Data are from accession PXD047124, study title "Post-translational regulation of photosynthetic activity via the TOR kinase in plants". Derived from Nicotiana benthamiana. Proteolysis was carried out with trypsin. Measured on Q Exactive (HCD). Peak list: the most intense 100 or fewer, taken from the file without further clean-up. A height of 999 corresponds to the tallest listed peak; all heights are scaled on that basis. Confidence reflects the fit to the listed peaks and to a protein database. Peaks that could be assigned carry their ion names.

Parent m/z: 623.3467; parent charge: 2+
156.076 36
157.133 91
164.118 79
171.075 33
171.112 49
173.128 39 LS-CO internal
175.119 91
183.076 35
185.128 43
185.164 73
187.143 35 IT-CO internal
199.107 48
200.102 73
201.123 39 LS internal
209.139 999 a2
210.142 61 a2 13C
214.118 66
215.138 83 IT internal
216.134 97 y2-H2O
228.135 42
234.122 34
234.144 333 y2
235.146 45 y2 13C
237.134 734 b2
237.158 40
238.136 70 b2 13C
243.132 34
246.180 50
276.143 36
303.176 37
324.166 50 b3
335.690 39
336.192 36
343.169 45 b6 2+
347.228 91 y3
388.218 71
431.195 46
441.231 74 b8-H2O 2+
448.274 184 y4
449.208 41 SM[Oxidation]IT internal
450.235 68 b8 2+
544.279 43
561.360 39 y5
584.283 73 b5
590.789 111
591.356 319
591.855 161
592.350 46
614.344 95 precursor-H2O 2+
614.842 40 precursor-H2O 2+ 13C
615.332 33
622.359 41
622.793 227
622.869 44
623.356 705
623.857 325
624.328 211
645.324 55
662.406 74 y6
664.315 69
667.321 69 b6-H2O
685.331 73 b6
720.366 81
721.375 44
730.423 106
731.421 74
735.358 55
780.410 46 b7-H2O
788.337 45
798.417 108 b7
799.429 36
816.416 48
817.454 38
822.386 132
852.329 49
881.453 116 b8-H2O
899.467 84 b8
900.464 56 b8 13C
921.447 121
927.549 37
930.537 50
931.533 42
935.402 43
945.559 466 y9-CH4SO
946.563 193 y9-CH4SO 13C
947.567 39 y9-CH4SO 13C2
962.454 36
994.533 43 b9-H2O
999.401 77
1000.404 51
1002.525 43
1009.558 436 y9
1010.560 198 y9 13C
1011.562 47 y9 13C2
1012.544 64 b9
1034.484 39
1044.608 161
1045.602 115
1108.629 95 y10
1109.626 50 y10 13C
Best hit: HVSM[Oxidation]ITITLSK [99%]
Modified residues: oxidation on M4; Elemental formula: C54H96N14O17S; Precursor mass error: -0.8 ppm; Share of listed intensity explained: 52%; Bonds covered: 8 of 10; Order not fixed by the main ion series: M4-I5, S10-K11